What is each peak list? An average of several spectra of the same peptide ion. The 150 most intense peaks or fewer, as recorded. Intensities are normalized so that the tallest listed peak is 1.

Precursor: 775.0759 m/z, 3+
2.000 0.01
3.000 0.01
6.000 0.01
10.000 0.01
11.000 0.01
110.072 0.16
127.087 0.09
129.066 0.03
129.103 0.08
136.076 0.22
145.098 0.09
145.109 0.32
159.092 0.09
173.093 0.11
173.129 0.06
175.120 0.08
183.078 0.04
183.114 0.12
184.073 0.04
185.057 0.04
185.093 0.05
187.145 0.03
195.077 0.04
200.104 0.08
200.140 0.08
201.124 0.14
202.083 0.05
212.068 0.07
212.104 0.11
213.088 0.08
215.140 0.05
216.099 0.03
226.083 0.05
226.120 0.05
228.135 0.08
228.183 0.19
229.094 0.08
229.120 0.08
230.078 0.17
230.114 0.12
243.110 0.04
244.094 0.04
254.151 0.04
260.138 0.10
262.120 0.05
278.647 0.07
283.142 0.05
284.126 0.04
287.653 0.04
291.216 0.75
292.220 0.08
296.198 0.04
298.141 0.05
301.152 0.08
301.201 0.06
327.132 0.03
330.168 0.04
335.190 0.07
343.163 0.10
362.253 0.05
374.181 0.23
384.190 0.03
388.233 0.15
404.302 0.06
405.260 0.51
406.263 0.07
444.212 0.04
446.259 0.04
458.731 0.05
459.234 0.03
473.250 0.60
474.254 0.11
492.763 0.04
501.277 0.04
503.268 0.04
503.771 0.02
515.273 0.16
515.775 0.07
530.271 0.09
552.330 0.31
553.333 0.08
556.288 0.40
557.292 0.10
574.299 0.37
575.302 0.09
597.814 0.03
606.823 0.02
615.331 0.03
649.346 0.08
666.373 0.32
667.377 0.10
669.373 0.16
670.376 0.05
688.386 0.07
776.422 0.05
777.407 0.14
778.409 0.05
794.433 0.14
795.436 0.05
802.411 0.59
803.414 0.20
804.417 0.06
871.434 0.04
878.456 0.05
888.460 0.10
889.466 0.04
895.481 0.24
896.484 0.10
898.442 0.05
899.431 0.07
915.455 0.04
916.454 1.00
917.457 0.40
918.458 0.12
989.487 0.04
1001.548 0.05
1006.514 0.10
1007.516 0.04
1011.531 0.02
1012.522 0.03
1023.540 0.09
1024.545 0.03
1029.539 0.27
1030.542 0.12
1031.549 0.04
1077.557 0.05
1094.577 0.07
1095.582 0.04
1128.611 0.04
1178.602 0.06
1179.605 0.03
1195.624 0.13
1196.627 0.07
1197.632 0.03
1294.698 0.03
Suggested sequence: (itraq4)-DNVTLDNIVTAQTQNFNK(itraq4) [very strong]
Modified residues: an iTRAQ 4-plex tag on the N-terminus and an iTRAQ 4-plex tag on K18
Chemical formula: C94[13C]6H163N27[15N]2O34
Theoretical neutral mass: 2322.2059 Da
Annotated peaks:
int. TA-CO: 145.098
intact tag: 145.109
int. TA: 173.093
int. VT-CO: 173.129
int. VT-H2O: 183.114
int. TL-CO: 187.145
int. AQ: 200.104
int. NI-CO: 200.140
int. VT: 201.124
int. DN-CO: 202.083
int. QT-H2O: 212.104
int. TL: 215.140
int. NI: 228.135
int. LD: 229.120
int. DN: 230.078
int. QT: 230.114
int. QN: 243.110
b1: 260.138
int. NF: 262.120
int. TAQ-H2O: 283.142
y1: 291.216
y1 isotope: 292.220
int. TAQ: 301.152
int. TLD: 330.168
int. LDN: 343.163
b2: 374.181
y2-NH3: 388.233
y2: 405.260
y2 isotope: 406.263
int. TLDN: 444.212
b3: 473.250
b3 isotope: 474.254
y7-H2O++: 503.268
y7-H2O++ isotope: 503.771
y3: 552.330
y3 isotope: 553.333
b4-H2O: 556.288
b4-H2O isotope: 557.292
b4: 574.299
b4 isotope: 575.302
y4-NH3: 649.346
y4: 666.373
y4 isotope: 667.377
b5-H2O: 669.373
b5-H2O isotope: 670.376
y5-NH3: 777.407
y5-NH3 isotope: 778.409
y5: 794.433
y5 isotope: 795.436
b6: 802.411
b6 isotope: 803.414
b6 2nd isotope: 804.417
y6-NH3: 878.456
a7: 888.460
a7 isotope: 889.466
y6: 895.481
y6 isotope: 896.484
b7-H2O: 898.442
b7-NH3: 899.431
b7: 916.454
b7 isotope: 917.457
b7 2nd isotope: 918.458
a8: 1001.548
y7-NH3: 1006.514
y7-NH3 isotope: 1007.516
b8-H2O: 1011.531
b8-NH3: 1012.522
y7: 1023.540
y7 isotope: 1024.545
b8: 1029.539
b8 isotope: 1030.542
b8 2nd isotope: 1031.549
y8-NH3: 1077.557
y8: 1094.577
y8 isotope: 1095.582
b9: 1128.611
y9-NH3: 1178.602
y9-NH3 isotope: 1179.605
y9: 1195.624
y9 isotope: 1196.627
y9 2nd isotope: 1197.632
y10: 1294.698

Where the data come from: The sample was obtained from Plasmodium falciparum. Fragmentation = HCD.